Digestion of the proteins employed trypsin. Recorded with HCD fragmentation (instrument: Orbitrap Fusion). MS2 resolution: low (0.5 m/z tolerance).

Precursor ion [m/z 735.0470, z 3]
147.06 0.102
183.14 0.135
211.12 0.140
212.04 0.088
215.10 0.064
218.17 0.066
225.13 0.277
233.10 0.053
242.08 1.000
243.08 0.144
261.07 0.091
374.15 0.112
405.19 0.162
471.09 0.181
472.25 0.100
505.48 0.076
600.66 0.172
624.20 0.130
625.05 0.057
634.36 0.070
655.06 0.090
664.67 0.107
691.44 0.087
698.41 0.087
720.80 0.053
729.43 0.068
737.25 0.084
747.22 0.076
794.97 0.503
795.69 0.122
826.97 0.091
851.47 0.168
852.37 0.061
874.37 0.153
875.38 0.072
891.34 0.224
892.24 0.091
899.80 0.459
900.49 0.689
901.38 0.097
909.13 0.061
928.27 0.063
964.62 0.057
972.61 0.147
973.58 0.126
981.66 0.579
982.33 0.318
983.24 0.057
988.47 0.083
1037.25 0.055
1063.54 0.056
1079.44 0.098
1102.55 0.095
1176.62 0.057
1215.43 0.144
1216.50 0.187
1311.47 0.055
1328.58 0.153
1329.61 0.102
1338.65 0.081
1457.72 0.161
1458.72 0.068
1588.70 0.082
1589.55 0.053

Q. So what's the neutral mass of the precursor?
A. Multiplying (m/z − 1.00728) by 3 gives a neutral mass of 2202.119 Da.

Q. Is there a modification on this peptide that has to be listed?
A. The answer is no.

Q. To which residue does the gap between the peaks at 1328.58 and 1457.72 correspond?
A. For a gap of 129.14, the match is glutamate (E), with residue mass 129.04.

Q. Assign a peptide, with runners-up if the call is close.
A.
1. IQYPIMEINLNHLYENAK (near certain)

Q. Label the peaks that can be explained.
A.
| m/z | ion |
|---|---|
| 147.06 | y1 +K |
| 218.17 | y2 +A |
| 624.20 | y5 +YEN |
| 737.25 | y6 +L |
| 874.37 | y7 +H |
| 1328.58 | y11 |
| 664.67 | y11(2+) |
| 1457.72 | y12 +E |
| 1588.70 | y13 +M |
| 794.97 | y13(2+) |
| 851.47 | y14(2+) +I |
| 899.80 | y15(2+) +P |
| 981.66 | y16(2+) +Y |
| 242.08 | b2 +IQ |
| 405.19 | b3 +Y |
| 875.38 | b7 |
| 1102.55 | b9 +IN |
| 972.61 | y16-18(2+) |
| 225.13 | b2-17 |
| 891.34 | y15-17(2+) or y15-18(2+) |
| 988.47 | b8 or y8 |
| 1215.43 | y10 or b10 |
| 625.05 | y5+i |
| 1458.72 | y12+i |
| 1589.55 | y13+i |

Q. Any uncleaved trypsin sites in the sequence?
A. There are none.

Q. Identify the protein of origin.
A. Alanine racemase domain protein (HMPREF0389_00465, D6GSA8), residues 5 to 22.

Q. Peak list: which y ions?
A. y1, y2, y5, y6, y7, y11, y12, y13, y14, y15 and y16.

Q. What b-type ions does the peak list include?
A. b2, b3, b7 and b9.